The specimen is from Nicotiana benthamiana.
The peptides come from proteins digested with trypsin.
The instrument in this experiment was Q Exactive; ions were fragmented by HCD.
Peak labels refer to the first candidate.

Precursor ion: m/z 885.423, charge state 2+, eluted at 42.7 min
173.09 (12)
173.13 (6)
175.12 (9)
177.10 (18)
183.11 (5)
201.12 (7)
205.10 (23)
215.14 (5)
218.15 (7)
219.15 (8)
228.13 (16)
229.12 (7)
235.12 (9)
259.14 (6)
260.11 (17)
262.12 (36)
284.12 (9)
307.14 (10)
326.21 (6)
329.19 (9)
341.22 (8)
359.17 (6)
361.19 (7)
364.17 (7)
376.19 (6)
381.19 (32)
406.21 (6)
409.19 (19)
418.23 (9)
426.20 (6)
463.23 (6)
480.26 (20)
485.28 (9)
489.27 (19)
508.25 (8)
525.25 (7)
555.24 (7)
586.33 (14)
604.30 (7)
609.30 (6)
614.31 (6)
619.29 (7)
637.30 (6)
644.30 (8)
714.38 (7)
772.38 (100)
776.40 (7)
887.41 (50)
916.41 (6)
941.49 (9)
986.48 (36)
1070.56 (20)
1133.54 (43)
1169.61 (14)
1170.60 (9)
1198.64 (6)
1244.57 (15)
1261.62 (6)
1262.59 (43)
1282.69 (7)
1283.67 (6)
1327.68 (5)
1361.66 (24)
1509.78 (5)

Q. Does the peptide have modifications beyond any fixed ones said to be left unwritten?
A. The answer is yes: deamidation on Q6.

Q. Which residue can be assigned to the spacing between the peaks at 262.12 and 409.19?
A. Taking the difference yields 147.07, in agreement with phenylalanine (F), residue mass 147.07.

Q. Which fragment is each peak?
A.
218.15  y2 +AK
418.23  y4 +AE
489.27  y5 +A
604.30  y6 +D
772.38  y8 +PA
887.41  y9 +D
986.48  y10 +V
1133.54  y11 +F
1262.59  y12 +Q[+0.9840]
1361.66  y13 +V
205.10  b2 +GF
262.12  b3 +G
409.19  b4 +F
508.25  b5 +V
637.30  b6 +Q[+0.9840]
201.12  y2-NH3
1244.57  y12-H2O
619.29  b6-H2O
177.10  a2
381.19  a4
480.26  a5
609.30  a6
229.12  internal-VQ[+0.9840]
284.12  internal-DPA
376.19  internal-FVQ[+0.9840]
426.20  internal-PADAA
555.24  internal-PADAAE

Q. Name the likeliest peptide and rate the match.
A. GFGFVQ[+0.9840]FVDPADAAEAK
Est. probability: 99%

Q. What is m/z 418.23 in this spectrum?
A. Ion: y4. m/z: 418.23. Corresponds to the last 4 residues (AEAK), charge 1+.